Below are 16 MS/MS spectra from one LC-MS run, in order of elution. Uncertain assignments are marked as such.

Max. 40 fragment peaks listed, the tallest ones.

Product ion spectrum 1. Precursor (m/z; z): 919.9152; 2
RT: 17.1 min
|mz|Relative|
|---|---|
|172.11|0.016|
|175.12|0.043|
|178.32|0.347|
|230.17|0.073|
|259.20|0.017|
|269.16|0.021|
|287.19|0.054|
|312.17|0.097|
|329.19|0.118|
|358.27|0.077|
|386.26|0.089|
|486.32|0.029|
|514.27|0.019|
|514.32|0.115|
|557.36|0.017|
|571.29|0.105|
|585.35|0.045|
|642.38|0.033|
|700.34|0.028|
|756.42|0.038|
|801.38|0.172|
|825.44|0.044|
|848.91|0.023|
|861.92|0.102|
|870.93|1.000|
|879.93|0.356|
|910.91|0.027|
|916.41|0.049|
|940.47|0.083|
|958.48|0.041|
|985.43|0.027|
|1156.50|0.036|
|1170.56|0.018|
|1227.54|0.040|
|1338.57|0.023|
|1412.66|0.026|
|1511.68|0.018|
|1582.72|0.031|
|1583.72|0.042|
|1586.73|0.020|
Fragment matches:
- 175.12: y1
- 329.19: y3
- 514.27: y5
- 571.29: y6
- 700.34: y7
- 801.38: y8
- 916.41: y9
- 287.19: b1
- 386.26: b2
- 514.32: b3
- 585.35: b4
- 642.38: b5
- 756.42: b6
- 312.17: y3-NH3
- 985.43: y10-H3PO4
- 1156.50: y12-H3PO4
- 1227.54: y13-H3PO4
- 825.44: b7-H3PO4
- 940.47: b8-H3PO4
- 1170.56: b10-H3PO4
- 1412.66: b13-H3PO4
- 259.20: a1
- 358.27: a2
- 486.32: a3
- 557.36: a4
- 870.93: precursor-H3PO4^2+
- 910.91: precursor-H2O^2+
- 230.17: cleaved tag
Best hit: (tmt)-GVQAGNS(ph)DTEGGQPGR 99%

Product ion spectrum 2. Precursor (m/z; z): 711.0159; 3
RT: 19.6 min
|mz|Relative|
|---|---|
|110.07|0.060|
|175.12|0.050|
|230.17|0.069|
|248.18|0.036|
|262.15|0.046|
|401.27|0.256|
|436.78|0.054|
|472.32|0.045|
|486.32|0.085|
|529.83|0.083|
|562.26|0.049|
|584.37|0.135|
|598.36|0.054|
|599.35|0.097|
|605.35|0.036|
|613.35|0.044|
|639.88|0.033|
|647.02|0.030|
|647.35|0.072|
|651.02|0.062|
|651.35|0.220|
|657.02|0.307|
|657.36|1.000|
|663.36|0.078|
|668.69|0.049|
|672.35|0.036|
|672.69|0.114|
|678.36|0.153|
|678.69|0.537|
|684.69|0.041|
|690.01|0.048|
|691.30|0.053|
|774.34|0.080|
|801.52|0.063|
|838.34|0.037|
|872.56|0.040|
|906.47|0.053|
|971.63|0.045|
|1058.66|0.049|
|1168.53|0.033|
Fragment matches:
- 175.12: y1
- 262.15: y2
- 801.52: b3
- 401.27: b3^2+
- 872.56: b4
- 436.78: b4^2+
- 971.63: b5
- 486.32: b5^2+
- 1058.66: b6
- 529.83: b6^2+
- 598.36: b7^2+
- 562.26: y6-H3PO4
- 691.30: y7-H3PO4
- 838.34: y8-H3PO4
- 678.36: precursor-H3PO4^3+
- 110.07: immonium H
- 230.17: cleaved tag
Best hit: (tmt)-K(tmt)VDAVSHM(ox)ESSGS(ph)SR 35% or (tmt)-K(tmt)VDAVSHM(ox)ESS(ph)GSSR 30% or (tmt)-K(tmt)VDAVSHM(ox)ES(ph)SGSSR 30%

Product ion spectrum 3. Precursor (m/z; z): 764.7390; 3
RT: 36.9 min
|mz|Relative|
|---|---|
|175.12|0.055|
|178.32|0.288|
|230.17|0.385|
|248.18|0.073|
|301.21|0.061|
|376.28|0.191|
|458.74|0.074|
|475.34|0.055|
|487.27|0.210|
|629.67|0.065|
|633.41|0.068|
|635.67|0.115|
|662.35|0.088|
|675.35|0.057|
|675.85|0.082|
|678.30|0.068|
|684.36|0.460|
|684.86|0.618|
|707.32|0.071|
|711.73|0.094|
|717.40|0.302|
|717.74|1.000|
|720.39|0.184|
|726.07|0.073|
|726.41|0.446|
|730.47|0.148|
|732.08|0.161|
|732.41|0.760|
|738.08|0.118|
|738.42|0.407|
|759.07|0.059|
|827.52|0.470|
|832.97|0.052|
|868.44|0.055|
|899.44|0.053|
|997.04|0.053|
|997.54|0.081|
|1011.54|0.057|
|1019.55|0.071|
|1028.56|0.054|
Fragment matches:
- 376.28: y1
- 475.34: y2
- 633.41: y4
- 730.47: y5
- 827.52: y6
- 301.21: b1
- 487.27: b3
- 458.74: b7^2+
- 899.44: b7-NH3
- 684.36: b12-H3PO4^2+
- 732.08: precursor-H3PO4^3+
- 759.07: precursor-NH3^3+
- 230.17: cleaved tag
- 684.86: b12-H3PO4^2+ M+1
Best hit: (tmt)-AADSGERPLATS(ph)PPGTVK(tmt) 80% or (tmt)-AADSGERPLAT(ph)SPPGTVK(tmt) 5%

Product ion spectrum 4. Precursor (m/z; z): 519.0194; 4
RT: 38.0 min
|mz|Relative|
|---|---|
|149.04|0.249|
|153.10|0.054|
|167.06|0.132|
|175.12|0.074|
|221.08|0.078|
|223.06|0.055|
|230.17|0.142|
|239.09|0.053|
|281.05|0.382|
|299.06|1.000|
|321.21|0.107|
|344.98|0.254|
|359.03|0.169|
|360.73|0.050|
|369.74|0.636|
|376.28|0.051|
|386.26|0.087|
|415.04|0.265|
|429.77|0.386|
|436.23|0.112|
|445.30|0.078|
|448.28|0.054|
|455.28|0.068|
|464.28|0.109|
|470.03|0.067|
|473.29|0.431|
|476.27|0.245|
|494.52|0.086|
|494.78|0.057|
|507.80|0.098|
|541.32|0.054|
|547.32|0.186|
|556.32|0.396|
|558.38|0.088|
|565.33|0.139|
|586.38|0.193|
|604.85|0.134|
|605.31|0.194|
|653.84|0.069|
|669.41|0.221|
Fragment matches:
- 175.12: y1
- 429.77: y5^2+
- 605.31: y8^2+
- 653.84: y9^2+
- 436.23: y9^3+
- 386.26: b2
- 473.29: b3
- 586.38: b4
- 464.28: y6-H3PO4^2+
- 507.80: y7-H3PO4^2+
- 556.32: y8-H3PO4^2+
- 604.85: y9-H3PO4^2+
- 455.28: b3-H2O
- 669.41: b5-H3PO4
- 445.30: a3
- 558.38: a4
- 494.52: precursor-H3PO4^4+
- 230.17: cleaved tag
- 494.78: precursor-H3PO4^4+ M+1
Best hit: (tmt)-VGSLT(ph)PPSS(ph)PK(tmt)TQR 95%

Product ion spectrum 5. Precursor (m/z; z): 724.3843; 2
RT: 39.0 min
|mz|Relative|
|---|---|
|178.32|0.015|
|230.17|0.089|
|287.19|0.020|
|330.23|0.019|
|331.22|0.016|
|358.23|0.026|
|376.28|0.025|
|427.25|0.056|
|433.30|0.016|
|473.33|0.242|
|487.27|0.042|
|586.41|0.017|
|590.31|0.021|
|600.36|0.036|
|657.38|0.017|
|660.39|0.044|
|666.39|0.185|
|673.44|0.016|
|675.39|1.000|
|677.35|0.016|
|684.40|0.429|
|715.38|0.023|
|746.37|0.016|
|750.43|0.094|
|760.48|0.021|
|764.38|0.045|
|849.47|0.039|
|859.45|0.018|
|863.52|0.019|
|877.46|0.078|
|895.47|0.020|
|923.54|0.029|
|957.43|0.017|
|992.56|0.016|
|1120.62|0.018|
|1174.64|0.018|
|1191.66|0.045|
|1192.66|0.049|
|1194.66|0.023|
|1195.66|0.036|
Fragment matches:
- 376.28: y1
- 473.33: y2
- 586.41: y3
- 673.44: y4
- 760.48: y5
- 923.54: y6
- 287.19: b1
- 358.23: b2
- 992.56: y7-H3PO4
- 427.25: b3-H3PO4
- 590.31: b4-H3PO4
- 677.35: b5-H3PO4
- 764.38: b6-H3PO4
- 877.46: b7-H3PO4
- 957.43: b7-H2O
- 330.23: a2
- 675.39: precursor-H3PO4^2+
- 715.38: precursor-H2O^2+
- 230.17: cleaved tag
Best hit: (tmt)-GAS(ph)YSSIPK(tmt) 99%

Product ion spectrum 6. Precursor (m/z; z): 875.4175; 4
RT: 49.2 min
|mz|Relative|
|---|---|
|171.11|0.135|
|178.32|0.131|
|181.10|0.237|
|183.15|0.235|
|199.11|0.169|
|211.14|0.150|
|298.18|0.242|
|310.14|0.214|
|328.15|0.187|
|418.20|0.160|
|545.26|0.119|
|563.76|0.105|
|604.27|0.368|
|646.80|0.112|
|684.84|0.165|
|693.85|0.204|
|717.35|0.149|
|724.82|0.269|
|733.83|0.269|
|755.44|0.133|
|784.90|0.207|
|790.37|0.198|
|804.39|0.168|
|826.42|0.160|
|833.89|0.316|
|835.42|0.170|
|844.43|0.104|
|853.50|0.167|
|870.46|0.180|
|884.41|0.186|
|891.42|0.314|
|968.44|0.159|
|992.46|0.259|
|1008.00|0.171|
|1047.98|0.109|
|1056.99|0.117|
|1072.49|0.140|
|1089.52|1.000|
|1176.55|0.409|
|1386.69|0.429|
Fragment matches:
- 418.20: y3
- 604.27: y5
- 717.35: y6
- 804.39: y7
- 891.42: y8
- 992.46: y9
- 1089.52: y10
- 545.26: y10^2+
- 1176.55: y11
- 1386.69: y13
- 693.85: y13^2+
- 1008.00: y19^2+
- 968.44: b6
- 563.76: b8^2+
- 1056.99: b18^2+
- 1072.49: y10-NH3
- 684.84: y13-H2O^2+
- 755.44: b5-H3PO4
- 870.46: b6-H3PO4
- 646.80: b10-H2O^2+
- 733.83: b12-H2O^2+
- 790.37: b13-H2O^2+
- 833.89: b14-H2O^2+
- 844.43: b15-H3PO4^2+
- 884.41: b15-H2O^2+
- 1047.98: b18-H2O^2+
- 171.11: internal LG
- 181.10: internal TP-H2O
- 183.15: internal PL-CO
- 199.11: internal TP
- 211.14: internal PL
- 298.18: internal PLS
- 310.14: internal PTE-H2O
- 328.15: internal PTE
Best hit: (tmt)-RSNS(ph)VDTGPSSSLSTPTEPLSPTSSLGEERN 50% or (tmt)-RS(ph)NSVDTGPSSSLSTPTEPLSPTSSLGEERN 40%

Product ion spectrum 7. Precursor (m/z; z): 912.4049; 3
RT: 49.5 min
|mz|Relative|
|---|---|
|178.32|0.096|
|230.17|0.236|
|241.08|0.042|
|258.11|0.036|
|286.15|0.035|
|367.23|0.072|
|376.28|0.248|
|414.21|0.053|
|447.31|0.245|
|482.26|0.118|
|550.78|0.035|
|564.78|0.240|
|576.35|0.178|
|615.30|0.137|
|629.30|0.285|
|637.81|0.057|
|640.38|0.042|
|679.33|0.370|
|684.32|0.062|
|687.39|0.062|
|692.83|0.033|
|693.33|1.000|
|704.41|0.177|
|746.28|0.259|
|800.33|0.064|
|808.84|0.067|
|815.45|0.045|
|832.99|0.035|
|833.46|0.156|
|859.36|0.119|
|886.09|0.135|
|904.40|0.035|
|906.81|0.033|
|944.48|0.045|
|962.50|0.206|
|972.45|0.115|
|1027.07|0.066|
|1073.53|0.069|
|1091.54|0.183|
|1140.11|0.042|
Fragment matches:
- 376.28: y1
- 367.23: b1
- 482.26: b2
- 746.28: b4
- 859.36: b5
- 972.45: b6
- 564.78: b7^2+
- 629.30: b8^2+
- 693.33: b9^2+
- 684.32: b9-H2O^2+
- 258.11: internal EQ
- 286.15: internal RE
- 414.21: internal REQ
- 230.17: cleaved tag
Best hit: (tmt)-HDC(mmts)DLLREQYEEEQES(ph)K(tmt) 65% or (tmt)-HDC(mmts)DLLREQY(ph)EEEQESK(tmt) 35%

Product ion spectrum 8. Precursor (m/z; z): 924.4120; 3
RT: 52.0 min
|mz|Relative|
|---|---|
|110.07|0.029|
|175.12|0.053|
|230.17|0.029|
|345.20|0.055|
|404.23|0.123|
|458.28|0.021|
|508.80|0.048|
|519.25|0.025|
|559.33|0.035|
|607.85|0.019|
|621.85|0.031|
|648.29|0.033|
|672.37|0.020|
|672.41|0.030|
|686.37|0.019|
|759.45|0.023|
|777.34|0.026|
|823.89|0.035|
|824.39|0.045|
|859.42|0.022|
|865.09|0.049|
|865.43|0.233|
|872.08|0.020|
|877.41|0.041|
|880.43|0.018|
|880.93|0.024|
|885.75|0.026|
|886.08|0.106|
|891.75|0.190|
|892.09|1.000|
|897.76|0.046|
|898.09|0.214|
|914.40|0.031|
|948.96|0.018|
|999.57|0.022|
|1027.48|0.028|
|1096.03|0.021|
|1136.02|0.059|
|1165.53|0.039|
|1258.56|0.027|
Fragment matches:
- 175.12: y1
- 404.23: y3
- 519.25: y4
- 648.29: y5
- 777.34: y6
- 914.40: y7
- 1027.48: y8
- 345.20: b1
- 458.28: b2
- 559.33: b3
- 672.41: b4
- 759.45: b5
- 508.80: b7^2+
- 621.85: b9^2+
- 686.37: b10^2+
- 999.57: b7-NH3
- 823.89: b13-H3PO4^2+
- 880.43: b14-H3PO4^2+
- 948.96: b15-H3PO4^2+
- 891.75: precursor-H3PO4^3+
- 110.07: immonium H
- 230.17: cleaved tag
- 824.39: b13-H3PO4^2+ M+1
- 880.93: b14-H3PO4^2+ M+1
Best hit: (tmt)-DLTLSTRPEEGC(mmts)S(ph)LHEEDTQR 99%

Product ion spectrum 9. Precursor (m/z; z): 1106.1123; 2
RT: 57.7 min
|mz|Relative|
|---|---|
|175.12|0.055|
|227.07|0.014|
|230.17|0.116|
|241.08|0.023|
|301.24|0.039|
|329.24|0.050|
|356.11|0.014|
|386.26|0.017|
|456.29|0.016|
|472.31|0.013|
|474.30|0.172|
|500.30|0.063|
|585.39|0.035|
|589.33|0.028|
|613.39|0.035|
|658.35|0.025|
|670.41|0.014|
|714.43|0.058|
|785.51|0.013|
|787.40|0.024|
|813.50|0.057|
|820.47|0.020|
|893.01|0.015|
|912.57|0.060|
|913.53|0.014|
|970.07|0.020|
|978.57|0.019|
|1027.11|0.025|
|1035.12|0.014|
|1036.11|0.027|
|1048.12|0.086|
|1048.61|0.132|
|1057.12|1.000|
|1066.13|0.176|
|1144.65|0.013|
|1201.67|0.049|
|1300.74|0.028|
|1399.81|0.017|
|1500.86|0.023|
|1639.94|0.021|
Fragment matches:
- 175.12: y1
- 474.30: y4
- 589.33: y5
- 329.24: b1
- 386.26: b2
- 500.30: b3
- 613.39: b4
- 714.43: b5
- 813.50: b6
- 912.57: b7
- 456.29: y4-H2O
- 658.35: y6-H3PO4
- 787.40: y7-H3PO4
- 1144.65: y8-H3PO4
- 1201.67: y9-H3PO4
- 1300.74: y10-H3PO4
- 1399.81: y11-H3PO4
- 1500.86: y12-H3PO4
- 893.01: y15-H3PO4^2+
- 1639.94: b12-H3PO4
- 820.47: b12-H3PO4^2+
- 913.53: b14-H3PO4^2+
- 970.07: b15-H3PO4^2+
- 301.24: a1
- 472.31: a3
- 585.39: a4
- 785.51: a6
- 1057.12: precursor-H3PO4^2+
- 230.17: cleaved tag
Best hit: (tmt)-VGNLTVVGK(tmt)ES(ph)DSVLR 99%

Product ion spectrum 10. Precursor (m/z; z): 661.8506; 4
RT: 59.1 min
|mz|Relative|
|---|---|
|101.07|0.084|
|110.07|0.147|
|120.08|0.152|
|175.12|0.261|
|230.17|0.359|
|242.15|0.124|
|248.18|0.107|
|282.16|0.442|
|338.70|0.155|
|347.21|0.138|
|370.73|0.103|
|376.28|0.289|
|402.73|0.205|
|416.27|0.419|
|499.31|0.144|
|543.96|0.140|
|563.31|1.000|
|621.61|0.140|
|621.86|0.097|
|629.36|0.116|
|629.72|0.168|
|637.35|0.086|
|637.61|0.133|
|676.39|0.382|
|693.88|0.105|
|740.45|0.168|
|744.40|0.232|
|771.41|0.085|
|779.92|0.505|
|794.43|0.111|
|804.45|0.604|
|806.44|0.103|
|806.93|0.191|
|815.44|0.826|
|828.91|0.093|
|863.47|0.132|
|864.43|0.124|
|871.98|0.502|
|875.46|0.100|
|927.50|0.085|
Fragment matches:
- 175.12: y1
- 828.91: y11^2+
- 864.43: y12^2+
- 416.27: b2
- 563.31: b3
- 676.39: b4
- 804.45: b5
- 629.36: y8-H3PO4^2+
- 693.88: y9-H3PO4^2+
- 744.40: y10-H3PO4^2+
- 779.92: y11-H3PO4^2+
- 815.44: y12-H3PO4^2+
- 871.98: y13-H3PO4^2+
- 499.31: b3-CH4SO
- 740.45: b5-CH4SO
- 637.35: precursor-H3PO4^4+
- 242.15: internal LQ
- 101.07: immonium Q
- 230.17: cleaved tag
- 637.61: precursor-H3PO4^4+ M+1
Best hit: (tmt)-SVM(ox)LQIAATELEK(tmt)EES(ph)RR 98%

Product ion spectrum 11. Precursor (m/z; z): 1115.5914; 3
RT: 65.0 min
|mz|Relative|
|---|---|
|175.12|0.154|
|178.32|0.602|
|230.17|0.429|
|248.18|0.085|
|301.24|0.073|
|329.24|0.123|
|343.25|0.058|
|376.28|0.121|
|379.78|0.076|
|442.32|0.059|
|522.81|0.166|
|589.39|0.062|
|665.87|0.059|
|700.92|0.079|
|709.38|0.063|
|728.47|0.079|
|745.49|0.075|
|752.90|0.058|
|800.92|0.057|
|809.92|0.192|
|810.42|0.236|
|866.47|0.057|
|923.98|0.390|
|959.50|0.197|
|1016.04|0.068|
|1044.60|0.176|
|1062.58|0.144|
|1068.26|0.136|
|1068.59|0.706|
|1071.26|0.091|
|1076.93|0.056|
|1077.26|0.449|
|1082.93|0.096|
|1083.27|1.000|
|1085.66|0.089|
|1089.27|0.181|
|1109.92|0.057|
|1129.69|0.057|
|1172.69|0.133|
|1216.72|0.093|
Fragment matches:
- 175.12: y1
- 379.78: y4^2+
- 329.24: b1
- 442.32: b2
- 589.39: b3
- 745.49: b4
- 1044.60: b7
- 522.81: b7^2+
- 665.87: b10^2+
- 709.38: b11^2+
- 752.90: b12^2+
- 809.92: b13^2+
- 866.47: b14^2+
- 923.98: b15^2+
- 959.50: b16^2+
- 1016.04: b17^2+
- 1129.69: y8-H3PO4
- 1216.72: y9-H3PO4
- 700.92: y11-H3PO4^2+
- 728.47: b4-NH3
- 800.92: b13-H2O^2+
- 301.24: a1
- 1082.93: precursor-H3PO4^3+
- 1109.92: precursor-NH3^3+
- 230.17: cleaved tag
- 810.42: b13^2+ M+1
Best hit: (tmt)-VLFRPSDATNSSNLDALSSNTS(ph)LK(tmt)LR 45% or (tmt)-VLFRPSDATNSSNLDALSS(ph)NTSLK(tmt)LR 25% or (tmt)-VLFRPSDATNSSNLDALSSNT(ph)SLK(tmt)LR 20%

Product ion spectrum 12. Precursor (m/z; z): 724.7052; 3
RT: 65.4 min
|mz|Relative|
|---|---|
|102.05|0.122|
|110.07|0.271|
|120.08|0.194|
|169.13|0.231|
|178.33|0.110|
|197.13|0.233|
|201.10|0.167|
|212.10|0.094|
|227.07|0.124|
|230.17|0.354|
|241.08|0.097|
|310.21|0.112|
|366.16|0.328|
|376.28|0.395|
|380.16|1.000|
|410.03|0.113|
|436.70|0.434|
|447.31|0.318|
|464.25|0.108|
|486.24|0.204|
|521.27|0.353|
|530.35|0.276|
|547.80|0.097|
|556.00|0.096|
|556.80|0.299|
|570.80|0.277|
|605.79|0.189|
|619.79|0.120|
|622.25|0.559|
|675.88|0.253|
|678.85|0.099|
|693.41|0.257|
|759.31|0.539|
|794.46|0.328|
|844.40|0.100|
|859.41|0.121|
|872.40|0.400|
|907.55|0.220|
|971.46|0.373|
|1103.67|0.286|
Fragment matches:
- 376.28: y1
- 447.31: y2
- 622.25: b3
- 759.31: b4
- 380.16: b4^2+
- 872.40: b5
- 436.70: b5^2+
- 971.46: b6
- 486.24: b6^2+
- 530.35: y3-H3PO4
- 693.41: y4-H3PO4
- 794.46: y5-H3PO4
- 907.55: y6-H3PO4
- 1103.67: y8-H3PO4
- 844.40: a5
- 169.13: internal VP-CO
- 197.13: internal VP
- 310.21: internal LVP
- 102.05: immonium E
- 110.07: immonium H
- 230.17: cleaved tag
Best hit: (tmt)-C(mmts)NEHLVPVLTYT(ph)AK(tmt) 98%

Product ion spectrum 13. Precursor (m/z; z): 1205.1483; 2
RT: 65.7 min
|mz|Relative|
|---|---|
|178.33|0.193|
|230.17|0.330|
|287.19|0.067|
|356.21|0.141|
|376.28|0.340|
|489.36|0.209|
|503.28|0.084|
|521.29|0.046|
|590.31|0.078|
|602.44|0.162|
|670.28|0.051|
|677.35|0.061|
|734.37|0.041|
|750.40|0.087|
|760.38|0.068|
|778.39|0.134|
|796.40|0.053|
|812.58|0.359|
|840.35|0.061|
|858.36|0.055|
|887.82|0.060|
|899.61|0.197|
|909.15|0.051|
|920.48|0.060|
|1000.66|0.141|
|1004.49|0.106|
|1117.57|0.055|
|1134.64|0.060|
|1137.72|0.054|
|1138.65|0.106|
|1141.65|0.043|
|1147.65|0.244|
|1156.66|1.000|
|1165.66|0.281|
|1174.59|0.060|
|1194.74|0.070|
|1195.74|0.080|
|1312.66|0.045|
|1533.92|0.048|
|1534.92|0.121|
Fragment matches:
- 376.28: y1
- 489.36: y2
- 602.44: y3
- 812.58: y5
- 899.61: y6
- 1000.66: y7
- 1137.72: y8
- 1194.74: y9
- 1533.92: y12
- 287.19: b1
- 356.21: b2-H3PO4
- 503.28: b3-H3PO4
- 590.31: b4-H3PO4
- 670.28: b4-H2O
- 677.35: b5-H3PO4
- 778.39: b6-H3PO4
- 858.36: b6-H2O
- 1004.49: b8-H3PO4
- 1117.57: b9-H3PO4
- 1174.59: b10-H3PO4
- 230.17: cleaved tag
- 1195.74: y9 M+1
Best hit: (tmt)-GS(ph)FSSTPELGHTSPLLLK(tmt) 80% or (tmt)-GSFS(ph)STPELGHTSPLLLK(tmt) 10%

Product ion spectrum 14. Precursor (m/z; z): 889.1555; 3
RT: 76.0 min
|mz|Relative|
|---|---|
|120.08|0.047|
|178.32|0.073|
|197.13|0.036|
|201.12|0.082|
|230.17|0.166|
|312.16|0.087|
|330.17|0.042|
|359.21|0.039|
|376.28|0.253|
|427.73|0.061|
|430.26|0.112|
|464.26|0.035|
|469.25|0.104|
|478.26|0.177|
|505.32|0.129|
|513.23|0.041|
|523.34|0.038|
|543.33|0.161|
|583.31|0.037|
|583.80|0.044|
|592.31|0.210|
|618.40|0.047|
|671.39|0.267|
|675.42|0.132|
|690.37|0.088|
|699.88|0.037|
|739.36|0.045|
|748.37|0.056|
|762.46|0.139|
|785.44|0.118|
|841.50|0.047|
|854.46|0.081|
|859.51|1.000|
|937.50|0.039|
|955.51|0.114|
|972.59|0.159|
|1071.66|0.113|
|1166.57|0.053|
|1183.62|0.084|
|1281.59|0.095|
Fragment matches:
- 376.28: y1
- 505.32: y2
- 618.40: y3
- 675.42: y4
- 762.46: y5
- 859.51: y6
- 972.59: y7
- 1071.66: y8
- 359.21: b1
- 543.33: b3
- 671.39: b4
- 785.44: b5
- 1166.57: b8
- 1281.59: b9
- 841.50: y6-H2O
- 854.46: b6-H3PO4
- 955.51: b7-H3PO4
- 1183.62: b9-H3PO4
- 201.12: internal TV
- 312.16: internal TLD-H2O
- 330.17: internal TLD
- 230.17: cleaved tag
Best hit: (tmt)-EALQNS(ph)TLDITVVLPSGLEK(tmt) 95%

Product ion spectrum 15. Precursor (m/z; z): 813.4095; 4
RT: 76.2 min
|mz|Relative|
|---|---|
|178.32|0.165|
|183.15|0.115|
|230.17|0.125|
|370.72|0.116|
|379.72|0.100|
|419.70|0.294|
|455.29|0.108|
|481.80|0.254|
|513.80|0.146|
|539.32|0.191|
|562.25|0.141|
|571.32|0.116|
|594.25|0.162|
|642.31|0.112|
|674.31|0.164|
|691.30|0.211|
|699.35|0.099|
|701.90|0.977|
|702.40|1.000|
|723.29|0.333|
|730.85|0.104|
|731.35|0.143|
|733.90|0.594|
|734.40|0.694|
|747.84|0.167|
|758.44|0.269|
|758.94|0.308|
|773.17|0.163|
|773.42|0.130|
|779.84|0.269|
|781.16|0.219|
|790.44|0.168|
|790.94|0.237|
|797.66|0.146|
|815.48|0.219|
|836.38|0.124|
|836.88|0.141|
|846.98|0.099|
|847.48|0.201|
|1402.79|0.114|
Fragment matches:
- 513.80: y6^2+
- 571.32: y7^2+
- 733.90: y10^2+
- 790.44: y11^2+
- 846.98: y12^2+
- 419.70: b5^2+
- 594.25: b8^2+
- 723.29: b10^2+
- 779.84: b11^2+
- 836.38: b12^2+
- 481.80: y6-CH4SO^2+
- 539.32: y7-CH4SO^2+
- 1402.79: y10-CH4SO
- 701.90: y10-CH4SO^2+
- 758.44: y11-CH4SO^2+
- 455.29: b2-H3PO4
- 370.72: b5-H3PO4^2+
- 674.31: b10-H3PO4^2+
- 730.85: b11-H3PO4^2+
- 230.17: cleaved tag
- 702.40: y10-CH4SO^2+ M+1
- 731.35: b11-H3PO4^2+ M+1
- 734.40: y10^2+ M+1
- 758.94: y11-CH4SO^2+ M+1
- 790.94: y11^2+ M+1
- 836.88: b12^2+ M+1
- 847.48: y12^2+ M+1
Best hit: (tmt)-RS(ph)LGDM(ox)SDEELLLPIDDYLAM(ox)K(tmt)R 60% or (tmt)-RSLGDM(ox)S(ph)DEELLLPIDDYLAM(ox)K(tmt)R 30%

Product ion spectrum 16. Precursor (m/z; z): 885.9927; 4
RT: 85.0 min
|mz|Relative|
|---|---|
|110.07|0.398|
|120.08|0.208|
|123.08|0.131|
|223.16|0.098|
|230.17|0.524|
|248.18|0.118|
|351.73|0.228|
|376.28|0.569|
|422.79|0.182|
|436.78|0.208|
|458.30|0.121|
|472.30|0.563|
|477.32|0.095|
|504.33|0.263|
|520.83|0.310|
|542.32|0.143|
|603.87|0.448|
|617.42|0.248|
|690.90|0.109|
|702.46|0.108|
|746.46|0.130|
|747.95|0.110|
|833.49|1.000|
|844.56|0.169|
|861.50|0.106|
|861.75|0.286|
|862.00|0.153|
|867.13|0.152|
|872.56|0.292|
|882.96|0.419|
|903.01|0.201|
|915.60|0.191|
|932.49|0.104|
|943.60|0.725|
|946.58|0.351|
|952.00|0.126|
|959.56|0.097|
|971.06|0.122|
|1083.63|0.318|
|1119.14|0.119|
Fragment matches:
- 376.28: y1
- 504.33: y2
- 617.42: y3
- 746.46: y4
- 833.49: y5
- 946.58: y6
- 1083.63: y7
- 542.32: y7^2+
- 1119.14: y18^2+
- 702.46: b2
- 351.73: b2^2+
- 872.56: b4
- 436.78: b4^2+
- 943.60: b5
- 472.30: b5^2+
- 520.83: b6^2+
- 952.00: b14^2+
- 603.87: b8-H3PO4^2+
- 903.01: b14-H3PO4^2+
- 959.56: b15-H3PO4^2+
- 844.56: a4
- 915.60: a5
- 861.50: precursor-H3PO4^4+
- 110.07: immonium H
- 230.17: cleaved tag
- 861.75: precursor-H3PO4^4+ M+1
- 862.00: precursor-H3PO4^4+ M+2
Best hit: (tmt)-K(tmt)DGLAPPS(ph)PSLVSDLLSELHISEIQK(tmt) 98%

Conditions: Material from Mus musculus was analysed. The study asks how the natural compound Corylin delays aging in mice, using proteome, phosphoproteome and lysine acetylome profiling of quadriceps, kidney and liver from male and female mice. Young, aged, and aged Corylin-treated mice are compared, with samples multiplexed by TMT 10-plex labeling alongside a pooled reference channel. These runs are the phosphoproteome part. The sample: strain: C57BL/6J; material: quadriceps muscle; extract: TiO2 phosphopeptide enrichment (acetyl-lysine flow-through); sex: male; mixed groups: young, aged, aged + Corylin, pooled reference. Enzymatic digestion was performed using trypsin. The measurements were made on Orbitrap Fusion Lumos.